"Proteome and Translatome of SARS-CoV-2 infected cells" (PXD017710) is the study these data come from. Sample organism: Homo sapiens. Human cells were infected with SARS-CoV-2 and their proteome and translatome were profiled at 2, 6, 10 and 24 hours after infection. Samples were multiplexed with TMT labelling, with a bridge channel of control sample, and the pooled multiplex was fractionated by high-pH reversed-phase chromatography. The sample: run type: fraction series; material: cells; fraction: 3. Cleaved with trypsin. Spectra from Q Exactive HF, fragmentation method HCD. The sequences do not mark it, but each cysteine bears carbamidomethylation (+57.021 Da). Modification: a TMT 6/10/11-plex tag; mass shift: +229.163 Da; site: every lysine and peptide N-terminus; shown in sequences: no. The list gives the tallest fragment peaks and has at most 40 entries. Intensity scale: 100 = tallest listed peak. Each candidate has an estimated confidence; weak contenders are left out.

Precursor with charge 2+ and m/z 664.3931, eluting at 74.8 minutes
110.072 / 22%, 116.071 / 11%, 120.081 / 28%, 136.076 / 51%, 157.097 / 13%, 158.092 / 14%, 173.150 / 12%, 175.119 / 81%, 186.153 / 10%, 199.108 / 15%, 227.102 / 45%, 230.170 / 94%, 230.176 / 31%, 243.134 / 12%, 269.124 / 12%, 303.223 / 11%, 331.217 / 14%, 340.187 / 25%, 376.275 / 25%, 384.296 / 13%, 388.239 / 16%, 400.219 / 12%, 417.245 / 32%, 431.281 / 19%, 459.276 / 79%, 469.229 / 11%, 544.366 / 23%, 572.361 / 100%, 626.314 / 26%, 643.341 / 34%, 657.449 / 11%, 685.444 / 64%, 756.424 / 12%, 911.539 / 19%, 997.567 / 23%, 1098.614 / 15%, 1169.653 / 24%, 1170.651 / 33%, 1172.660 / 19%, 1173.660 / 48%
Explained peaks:
175.12  y1 +R
417.25  y3 +LE
643.34  y5 +PE
756.42  y6 +I
997.57  y9 +GAI
331.22  b1 +T
388.24  b2 +G
459.28  b3 +A
572.36  b4 +I
685.44  b5 +I
911.54  b7 +PE
158.09  y1-NH3
400.22  y3-NH3
626.31  y5-NH3
303.22  a1
431.28  a3
544.37  a4
657.45  a5
199.11  int(PE-CO)
227.10  int(PE)
243.13  int(EL)
340.19  int(IPE)
469.23  int(PELE)
230.17  whole tag
Assignment: TGAIIPELER
ID confidence: 99%
Backbone bonds with an ion: 7 of 9 | Species: Homo sapiens | Precursor neutral mass: 1326.772 Da